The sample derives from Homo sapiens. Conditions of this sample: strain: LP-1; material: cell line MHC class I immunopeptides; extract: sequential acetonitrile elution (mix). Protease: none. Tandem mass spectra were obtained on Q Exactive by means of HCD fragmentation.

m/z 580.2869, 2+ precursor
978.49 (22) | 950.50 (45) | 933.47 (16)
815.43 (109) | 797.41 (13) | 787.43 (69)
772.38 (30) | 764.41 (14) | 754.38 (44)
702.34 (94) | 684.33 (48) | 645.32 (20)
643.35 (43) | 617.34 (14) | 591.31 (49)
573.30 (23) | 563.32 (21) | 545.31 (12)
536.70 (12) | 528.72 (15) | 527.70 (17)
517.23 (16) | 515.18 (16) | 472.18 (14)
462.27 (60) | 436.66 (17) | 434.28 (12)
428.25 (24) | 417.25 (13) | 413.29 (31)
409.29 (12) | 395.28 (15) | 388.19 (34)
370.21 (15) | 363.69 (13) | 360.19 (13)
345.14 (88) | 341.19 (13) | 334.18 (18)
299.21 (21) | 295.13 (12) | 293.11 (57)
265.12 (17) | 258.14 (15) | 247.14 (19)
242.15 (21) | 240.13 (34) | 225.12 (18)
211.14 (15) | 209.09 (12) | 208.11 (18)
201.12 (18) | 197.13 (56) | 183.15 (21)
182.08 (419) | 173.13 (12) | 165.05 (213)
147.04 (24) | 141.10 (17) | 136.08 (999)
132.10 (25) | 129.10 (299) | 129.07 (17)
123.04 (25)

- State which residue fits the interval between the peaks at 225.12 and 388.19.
  The residue matching the gap of 163.07 is tyrosine (Y), residue mass 163.06.

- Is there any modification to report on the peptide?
  Yes. Modification list: cyclisation to pyroglutamate on the N-terminus.

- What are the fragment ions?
  182.08  y1
345.14  y2
643.35  y5
772.38  y6
225.12  b2
388.19  b3
517.23  b4
645.32  b5
702.34  b6
815.43  b7
978.49  b8
754.38  y6-H2O
684.33  b6-H2O
797.41  b7-H2O
197.13  a2
360.19  a3
787.43  a7
950.50  a8
240.13  int EK-H2O
258.14  int EK
265.12  int YE-CO
293.11  int YE
299.21  int KGL
334.18  int GLY
428.25  int EKGL
462.27  int KGLY
136.08  Y immonium

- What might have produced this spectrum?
  [Gln->pyro-Glu]-QLYEKGLYY
Conf.: 99%

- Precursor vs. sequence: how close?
  Computed m/z 580.2871, giving -0.4 ppm error.

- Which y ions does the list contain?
  y1, y2, y5 and y6.